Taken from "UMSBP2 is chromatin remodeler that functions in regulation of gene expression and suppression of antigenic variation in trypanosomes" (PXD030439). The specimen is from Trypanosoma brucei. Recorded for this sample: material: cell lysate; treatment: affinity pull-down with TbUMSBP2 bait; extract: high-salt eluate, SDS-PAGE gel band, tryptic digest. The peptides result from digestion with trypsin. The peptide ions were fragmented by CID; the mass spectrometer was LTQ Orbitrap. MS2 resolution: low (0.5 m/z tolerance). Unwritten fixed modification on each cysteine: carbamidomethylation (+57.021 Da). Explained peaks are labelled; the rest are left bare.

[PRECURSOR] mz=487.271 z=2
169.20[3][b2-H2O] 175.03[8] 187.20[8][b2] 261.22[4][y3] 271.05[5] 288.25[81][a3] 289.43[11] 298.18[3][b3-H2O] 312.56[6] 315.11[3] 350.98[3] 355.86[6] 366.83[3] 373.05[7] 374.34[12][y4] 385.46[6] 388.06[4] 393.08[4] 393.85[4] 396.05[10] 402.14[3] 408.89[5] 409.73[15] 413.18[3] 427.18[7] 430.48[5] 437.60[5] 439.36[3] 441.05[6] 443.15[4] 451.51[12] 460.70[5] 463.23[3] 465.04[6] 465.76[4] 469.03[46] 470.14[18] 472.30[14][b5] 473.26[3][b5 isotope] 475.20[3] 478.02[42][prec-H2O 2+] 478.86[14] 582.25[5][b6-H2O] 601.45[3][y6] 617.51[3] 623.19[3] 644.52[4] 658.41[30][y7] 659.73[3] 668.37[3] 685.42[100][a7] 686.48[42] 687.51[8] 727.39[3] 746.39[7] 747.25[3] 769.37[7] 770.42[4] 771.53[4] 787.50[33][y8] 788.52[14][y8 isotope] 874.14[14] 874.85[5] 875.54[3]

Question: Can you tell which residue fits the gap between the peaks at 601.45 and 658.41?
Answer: A gap of 56.96 fits glycine (G), residue mass 57.02.

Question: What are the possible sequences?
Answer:
1. VSEGVQLGGK | almost certain, 99%

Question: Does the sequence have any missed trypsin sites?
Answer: Zero.

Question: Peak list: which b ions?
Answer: b2 and b5.